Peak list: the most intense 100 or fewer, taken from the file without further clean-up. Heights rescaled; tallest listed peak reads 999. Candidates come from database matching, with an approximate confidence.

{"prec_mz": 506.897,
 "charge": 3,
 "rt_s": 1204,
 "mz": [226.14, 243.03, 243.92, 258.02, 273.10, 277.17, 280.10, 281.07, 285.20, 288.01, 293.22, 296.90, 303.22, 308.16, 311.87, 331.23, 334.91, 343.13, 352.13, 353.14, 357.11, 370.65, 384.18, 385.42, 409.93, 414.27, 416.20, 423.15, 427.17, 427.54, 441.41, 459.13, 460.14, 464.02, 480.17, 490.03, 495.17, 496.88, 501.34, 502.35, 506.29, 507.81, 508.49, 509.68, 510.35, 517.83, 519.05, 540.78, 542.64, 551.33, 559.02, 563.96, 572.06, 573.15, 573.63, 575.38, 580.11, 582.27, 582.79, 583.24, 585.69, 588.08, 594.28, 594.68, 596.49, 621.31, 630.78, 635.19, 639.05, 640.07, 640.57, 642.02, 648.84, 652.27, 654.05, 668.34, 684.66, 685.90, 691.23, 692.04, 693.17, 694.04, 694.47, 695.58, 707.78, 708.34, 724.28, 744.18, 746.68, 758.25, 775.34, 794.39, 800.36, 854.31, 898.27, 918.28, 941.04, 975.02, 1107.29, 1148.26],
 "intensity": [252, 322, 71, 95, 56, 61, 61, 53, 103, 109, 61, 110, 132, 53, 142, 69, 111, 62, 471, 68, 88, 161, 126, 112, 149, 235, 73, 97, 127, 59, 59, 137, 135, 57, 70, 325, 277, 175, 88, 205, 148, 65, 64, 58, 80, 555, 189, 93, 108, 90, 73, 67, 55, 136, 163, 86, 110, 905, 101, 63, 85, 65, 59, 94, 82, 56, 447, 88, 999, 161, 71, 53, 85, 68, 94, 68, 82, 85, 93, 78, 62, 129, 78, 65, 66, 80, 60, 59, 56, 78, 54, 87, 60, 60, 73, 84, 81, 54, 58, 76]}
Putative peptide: NQIETDDNEERR, probability 0.99
Modified residues: none; Share of listed intensity explained: 30%; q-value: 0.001; Observed mass: 1517.669 Da; Residues whose order the peaks leave open: N1-Q2, T5-D6, N8-E10
Ions assigned:
y_2 331.23
y_5++ 352.13
y_6++ 409.93
y_8++ 517.83
y_9++ 582.27
y_10++ 639.05
b_2 243.03
b_10++ 594.68
b_2-NH3 226.14

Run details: The sample comes from Arabidopsis thaliana. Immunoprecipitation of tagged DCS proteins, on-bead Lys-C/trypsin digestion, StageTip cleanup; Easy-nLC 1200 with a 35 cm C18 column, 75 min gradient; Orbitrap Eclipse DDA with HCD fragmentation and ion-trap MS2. Sample details: genotype: DCS5 overexpression (YFP tag); treatment: immunoprecipitation bait DCS5 (YFP tag). The protease here was trypsin. Tandem mass spectra were obtained by HCD. Fragment m/z values are accurate only to about 0.5.